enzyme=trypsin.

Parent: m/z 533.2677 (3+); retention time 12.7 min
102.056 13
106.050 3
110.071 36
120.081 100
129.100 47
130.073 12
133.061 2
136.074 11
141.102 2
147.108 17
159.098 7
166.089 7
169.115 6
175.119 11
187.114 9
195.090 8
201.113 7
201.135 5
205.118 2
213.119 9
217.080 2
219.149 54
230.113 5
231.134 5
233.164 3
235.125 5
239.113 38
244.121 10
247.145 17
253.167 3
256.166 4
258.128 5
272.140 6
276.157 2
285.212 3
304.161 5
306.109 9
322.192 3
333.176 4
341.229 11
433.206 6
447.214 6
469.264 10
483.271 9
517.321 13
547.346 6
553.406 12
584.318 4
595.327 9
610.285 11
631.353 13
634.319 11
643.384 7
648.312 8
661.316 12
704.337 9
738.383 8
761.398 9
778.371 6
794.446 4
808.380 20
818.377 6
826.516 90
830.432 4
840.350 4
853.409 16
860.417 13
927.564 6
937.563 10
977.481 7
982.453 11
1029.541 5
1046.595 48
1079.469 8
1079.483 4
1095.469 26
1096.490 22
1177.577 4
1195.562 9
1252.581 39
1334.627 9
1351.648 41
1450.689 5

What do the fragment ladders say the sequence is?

At charge 3+, a precursor m/z of 533.2677 gives a neutral mass of 1596.781 Da.

With water plus a proton (19.018) as the starting point, the y ladder from the C-terminus reads:
y2 276.157: +257.139 = a gap that may be E + K, or R + T (this step gives no order)
y3 333.176: +57.019 = G
y4 447.214: +114.038 = N
y5 610.285: +163.071 = Y
y6 738.383: +128.098 = K
y7 853.409: +115.026 = D
y8 982.453: +129.044 = E
y9 1096.490: +114.037 = N
y10 1195.562: +99.072 = V
y11 1252.581: +57.019 = G
y12 1351.648: +99.067 = V
Gap from the last y ion to MH+: 246.14 = a gap that may be F + V (this step gives no order)

In the b series, reading runs from the N-terminus and begins at a proton (1.007):
b2 247.145: +246.138 = a gap that may be F + V (this step gives no order)
b? 860.417: +613.272 = an unresolved gap

Reading, N- to C-terminus: [246.138 Da]VGVNEDKYNG[257.139 Da] (unresolved stretches are given as masses).

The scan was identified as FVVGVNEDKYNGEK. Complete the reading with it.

FV weighs 246.137, for the gap of 246.138.
EK weighs 257.138, for the gap of 257.139.
Peptide mass: 1596.778 Da (calculated).

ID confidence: 99%
Explained peaks: 102.056 [E immonium], 120.081 [F immonium], 136.074 [Y immonium], 219.149 [a2], 247.145 [b2], 256.166 [internal-VVG], 276.157 [y2], 333.176 [y3], 447.214 [y4], 610.285 [y5], 738.383 [y6], 853.409 [y7], 860.417 [b8], 982.453 [y8], 1079.469 [y9-NH3], 1096.490 [y9], 1195.562 [y10], 1252.581 [y11], 1334.627 [y12-NH3], 1351.648 [y12]